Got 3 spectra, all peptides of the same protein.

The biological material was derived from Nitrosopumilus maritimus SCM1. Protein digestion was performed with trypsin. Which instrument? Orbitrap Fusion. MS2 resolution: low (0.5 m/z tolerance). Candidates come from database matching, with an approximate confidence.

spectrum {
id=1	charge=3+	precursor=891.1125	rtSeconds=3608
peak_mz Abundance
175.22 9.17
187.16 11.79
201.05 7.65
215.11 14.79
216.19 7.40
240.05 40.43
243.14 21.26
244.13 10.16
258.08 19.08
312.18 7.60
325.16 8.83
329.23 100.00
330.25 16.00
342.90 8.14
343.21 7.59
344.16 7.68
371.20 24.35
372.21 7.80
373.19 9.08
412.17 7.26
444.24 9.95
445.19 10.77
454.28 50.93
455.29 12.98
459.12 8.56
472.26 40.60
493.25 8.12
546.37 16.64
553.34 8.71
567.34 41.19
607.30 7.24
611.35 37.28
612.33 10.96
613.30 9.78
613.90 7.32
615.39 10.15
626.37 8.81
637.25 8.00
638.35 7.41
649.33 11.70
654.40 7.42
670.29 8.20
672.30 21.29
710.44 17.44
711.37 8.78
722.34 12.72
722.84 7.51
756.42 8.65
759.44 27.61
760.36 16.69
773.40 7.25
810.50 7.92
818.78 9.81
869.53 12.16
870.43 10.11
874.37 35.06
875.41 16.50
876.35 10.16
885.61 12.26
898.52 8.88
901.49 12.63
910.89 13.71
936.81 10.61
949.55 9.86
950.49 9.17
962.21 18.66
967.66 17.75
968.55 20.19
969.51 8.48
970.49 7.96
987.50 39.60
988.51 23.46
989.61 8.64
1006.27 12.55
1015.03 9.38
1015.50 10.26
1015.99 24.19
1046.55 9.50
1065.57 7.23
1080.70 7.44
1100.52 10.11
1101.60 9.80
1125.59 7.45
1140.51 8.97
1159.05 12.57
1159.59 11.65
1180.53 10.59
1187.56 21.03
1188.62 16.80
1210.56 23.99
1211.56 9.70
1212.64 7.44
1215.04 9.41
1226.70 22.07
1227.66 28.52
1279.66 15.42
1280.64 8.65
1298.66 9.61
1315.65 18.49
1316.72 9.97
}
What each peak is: 175.22 -> y(1), 329.23 -> y(3), 444.24 -> y(4), 615.39 -> y(6), 672.30 -> y(7), 759.44 -> y(8), 874.37 -> y(9), 987.50 -> y(10), 1100.52 -> y(11), 1187.56 -> y(12), 1315.65 -> y(13), 936.81 -> y(18)^2+, 258.08 -> b(2), 371.20 -> b(3), 472.26 -> b(4), 901.49 -> b(8), 215.11 -> y(2)-17, 312.18 -> y(3)-17, 240.05 -> b(2)-18, 454.28 -> b(4)-18, 567.34 -> b(5)-18, 654.40 -> b(6)-18, 1125.59 -> b(10)-18, 343.21 -> a(3), 372.21 -> b(3) iso1, 455.29 -> b(4)-18 iso1, 760.36 -> y(8) iso1, 875.41 -> y(9) iso1, 988.51 -> y(10) iso1, 1188.62 -> y(12) iso1, 1316.72 -> y(13) iso1
What it could be:
1. [Acetyl]-SQLTLSQTIENVQSLIDSGNGDPGR | 99%

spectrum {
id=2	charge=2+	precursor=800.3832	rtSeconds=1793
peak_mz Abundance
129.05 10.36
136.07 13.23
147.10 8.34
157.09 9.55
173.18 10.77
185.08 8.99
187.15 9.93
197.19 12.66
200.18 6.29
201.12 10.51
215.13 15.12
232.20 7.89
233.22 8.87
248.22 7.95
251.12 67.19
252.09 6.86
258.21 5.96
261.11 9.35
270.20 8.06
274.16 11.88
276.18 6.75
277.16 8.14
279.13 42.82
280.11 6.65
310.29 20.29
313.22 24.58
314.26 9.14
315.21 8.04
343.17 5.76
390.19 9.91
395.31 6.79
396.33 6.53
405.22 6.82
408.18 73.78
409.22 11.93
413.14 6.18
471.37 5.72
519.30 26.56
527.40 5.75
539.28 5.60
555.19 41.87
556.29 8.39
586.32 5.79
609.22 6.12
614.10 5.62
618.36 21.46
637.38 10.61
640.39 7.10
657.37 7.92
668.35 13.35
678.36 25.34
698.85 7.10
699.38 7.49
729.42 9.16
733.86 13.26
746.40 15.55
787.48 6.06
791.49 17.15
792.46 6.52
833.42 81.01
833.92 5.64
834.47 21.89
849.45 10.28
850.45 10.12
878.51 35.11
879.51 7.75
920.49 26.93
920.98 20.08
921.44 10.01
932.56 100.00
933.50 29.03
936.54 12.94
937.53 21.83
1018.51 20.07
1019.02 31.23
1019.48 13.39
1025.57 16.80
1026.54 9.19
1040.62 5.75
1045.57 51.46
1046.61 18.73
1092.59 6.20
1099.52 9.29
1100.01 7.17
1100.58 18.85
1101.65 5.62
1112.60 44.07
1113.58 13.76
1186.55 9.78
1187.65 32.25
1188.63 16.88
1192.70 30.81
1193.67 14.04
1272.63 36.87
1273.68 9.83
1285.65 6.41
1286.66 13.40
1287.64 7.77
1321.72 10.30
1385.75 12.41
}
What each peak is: 147.10 -> y(1), 276.18 -> y(2), 405.22 -> y(3), 519.30 -> y(4), 618.36 -> y(5), 746.40 -> y(6), 833.42 -> y(7), 932.56 -> y(8), 1045.57 -> y(9), 1192.70 -> y(10), 1321.72 -> y(11), 279.13 -> b(2), 408.18 -> b(3), 555.19 -> b(4), 668.35 -> b(5), 129.05 -> y(1)-18, 258.21 -> y(2)-18, 729.42 -> y(6)-17, 261.11 -> b(2)-18, 390.19 -> b(3)-18, 251.12 -> a(2), 527.40 -> a(4), 640.39 -> a(5), 791.49 -> precursor-18^2+, 136.07 -> Y immonium, 409.22 -> b(3) iso1, 556.29 -> b(4) iso1, 933.50 -> y(8) iso1, 1046.61 -> y(9) iso1, 1193.67 -> y(10) iso1
What it could be:
1. DYEFIVSQVNEEK | 99%

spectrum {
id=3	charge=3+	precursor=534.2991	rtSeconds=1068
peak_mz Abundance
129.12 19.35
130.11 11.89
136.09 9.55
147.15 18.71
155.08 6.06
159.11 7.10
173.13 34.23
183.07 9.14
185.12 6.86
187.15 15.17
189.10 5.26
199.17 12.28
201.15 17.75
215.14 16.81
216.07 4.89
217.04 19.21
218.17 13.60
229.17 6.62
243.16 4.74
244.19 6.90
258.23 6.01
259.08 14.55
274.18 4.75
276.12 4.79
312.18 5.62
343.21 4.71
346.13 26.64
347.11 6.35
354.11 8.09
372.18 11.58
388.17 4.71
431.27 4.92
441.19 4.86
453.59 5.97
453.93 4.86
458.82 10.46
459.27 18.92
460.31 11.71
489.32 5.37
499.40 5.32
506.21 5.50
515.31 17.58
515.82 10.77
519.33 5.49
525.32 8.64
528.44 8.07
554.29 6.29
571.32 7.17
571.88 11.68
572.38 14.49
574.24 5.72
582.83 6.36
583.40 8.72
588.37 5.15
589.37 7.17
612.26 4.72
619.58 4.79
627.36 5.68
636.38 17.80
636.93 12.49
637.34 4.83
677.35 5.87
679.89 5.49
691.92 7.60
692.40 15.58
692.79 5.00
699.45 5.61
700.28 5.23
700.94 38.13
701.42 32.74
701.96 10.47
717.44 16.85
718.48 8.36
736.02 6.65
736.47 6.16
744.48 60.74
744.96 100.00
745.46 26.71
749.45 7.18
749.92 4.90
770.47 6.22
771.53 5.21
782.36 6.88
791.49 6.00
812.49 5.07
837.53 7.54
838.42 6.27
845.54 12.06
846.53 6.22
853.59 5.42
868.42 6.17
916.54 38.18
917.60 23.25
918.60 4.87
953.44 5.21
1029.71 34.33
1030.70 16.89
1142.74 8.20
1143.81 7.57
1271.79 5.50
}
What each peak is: 147.15 -> y(1), 218.17 -> y(2), 460.31 -> y(4), 589.37 -> y(5), 717.44 -> y(6), 845.54 -> y(7), 916.54 -> y(8), 458.82 -> y(8)^2+, 1029.71 -> y(9), 515.31 -> y(9)^2+, 1142.74 -> y(10), 1271.79 -> y(11), 700.94 -> y(12)^2+, 744.48 -> y(13)^2+, 201.15 -> b(2), 459.27 -> b(4), 129.12 -> y(1)-18, 699.45 -> y(6)-18, 183.07 -> b(2)-18, 312.18 -> b(3)-18, 441.19 -> b(4)-18, 554.29 -> b(5)-18, 173.13 -> a(2), 431.27 -> a(4), 528.44 -> precursor-18^3+, 718.48 -> y(6) iso1, 846.53 -> y(7) iso1, 917.60 -> y(8) iso1, 1030.70 -> y(9) iso1
What it could be:
1. LSEEIIAQKEELAK | 99%

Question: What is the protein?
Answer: Chromosome segregation ATPase-like protein (Nmar_0754, A9A4G1).

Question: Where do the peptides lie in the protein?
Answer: SQLTLSQTIENVQSLIDSGNGDPGR (2-26), LSEEIIAQKEELAK (241-254), DYEFIVSQVNEEK (339-351).

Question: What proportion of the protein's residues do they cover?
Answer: 11% of the protein: 52 of 493 residues.